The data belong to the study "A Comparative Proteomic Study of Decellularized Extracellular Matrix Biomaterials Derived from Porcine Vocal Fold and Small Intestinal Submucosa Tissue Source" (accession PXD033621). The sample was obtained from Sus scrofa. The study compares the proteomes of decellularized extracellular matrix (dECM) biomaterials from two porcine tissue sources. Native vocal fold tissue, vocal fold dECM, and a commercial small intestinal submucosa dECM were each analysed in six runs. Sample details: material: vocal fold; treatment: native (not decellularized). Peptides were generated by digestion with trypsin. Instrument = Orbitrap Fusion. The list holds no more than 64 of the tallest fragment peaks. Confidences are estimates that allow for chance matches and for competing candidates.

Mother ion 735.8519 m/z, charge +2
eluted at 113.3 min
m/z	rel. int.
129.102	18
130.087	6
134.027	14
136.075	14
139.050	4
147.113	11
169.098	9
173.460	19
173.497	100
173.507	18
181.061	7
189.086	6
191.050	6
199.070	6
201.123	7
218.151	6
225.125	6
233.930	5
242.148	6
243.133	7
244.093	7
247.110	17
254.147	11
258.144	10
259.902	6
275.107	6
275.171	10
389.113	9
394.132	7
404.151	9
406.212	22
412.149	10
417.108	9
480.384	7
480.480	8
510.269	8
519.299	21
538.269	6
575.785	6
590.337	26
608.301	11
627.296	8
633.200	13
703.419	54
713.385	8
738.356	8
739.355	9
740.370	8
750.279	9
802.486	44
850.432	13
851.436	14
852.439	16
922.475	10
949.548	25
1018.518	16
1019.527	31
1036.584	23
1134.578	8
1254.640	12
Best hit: ESGC[Carboxymethyl]SFVLALMQK
Conf.: secure, 99%
Modifications: carboxymethylation on C4
Elemental formula: C63H103N15O21S2
Theoretical neutral mass: 1469.6894 Da
Matched intensity: 38%
Cleavages seen: 10 of 12
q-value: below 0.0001
Measured neutral mass: 1469.689 Da
Order not shown by the fragments: E1-S2, G3-C4
Ion assignments: 703.42 -> y6; 802.49 -> y7; 590.34 -> y5; 949.55 -> y8; 1036.58 -> y9; 406.21 -> y3; 519.30 -> y4; 129.10 -> y1-H2O; 1254.64 -> y11; 147.11 -> y1; 275.17 -> y2; 258.14 -> y2-NH3; 750.28 -> b7-H2O; 417.11 -> b4-H2O; 189.09 -> a2; 199.07 -> b2-H2O; 130.09 -> y1-NH3